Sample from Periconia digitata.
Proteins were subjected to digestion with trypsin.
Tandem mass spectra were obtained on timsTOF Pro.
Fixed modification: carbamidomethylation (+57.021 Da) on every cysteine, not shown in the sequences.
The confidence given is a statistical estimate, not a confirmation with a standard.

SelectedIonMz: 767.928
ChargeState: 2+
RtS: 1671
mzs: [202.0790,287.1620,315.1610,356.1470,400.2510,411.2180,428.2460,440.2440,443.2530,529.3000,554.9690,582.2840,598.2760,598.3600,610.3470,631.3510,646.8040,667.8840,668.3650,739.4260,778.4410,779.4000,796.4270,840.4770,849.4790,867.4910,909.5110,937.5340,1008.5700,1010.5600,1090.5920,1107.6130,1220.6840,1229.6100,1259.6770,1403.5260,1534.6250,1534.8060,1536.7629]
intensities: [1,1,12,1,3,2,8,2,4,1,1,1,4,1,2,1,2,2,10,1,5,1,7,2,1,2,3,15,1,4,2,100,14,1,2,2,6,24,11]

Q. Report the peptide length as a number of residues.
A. 15 residues in total.

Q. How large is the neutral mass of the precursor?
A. That works out to 1533.841 Da: (m/z − 1.00728) × 2.

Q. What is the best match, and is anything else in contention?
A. SNLLPTIQPQPAGAK
Confidence: 99%
Could also be: nothing close

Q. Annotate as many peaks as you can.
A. y5 443.2530; y7 668.3650; y8 796.4270; y9 909.5110; y10 1010.5600; y11 1107.6130; y12 1220.6840; b2 202.0790; b3 315.1610; b4 428.2460; b7 739.4260; b8 867.4910; y8-NH3 779.4000; y11-NH3 1090.5920; b4-NH3 411.2180; b8-H2O 849.4790; a4 400.2510; int(PTIQ) 440.2440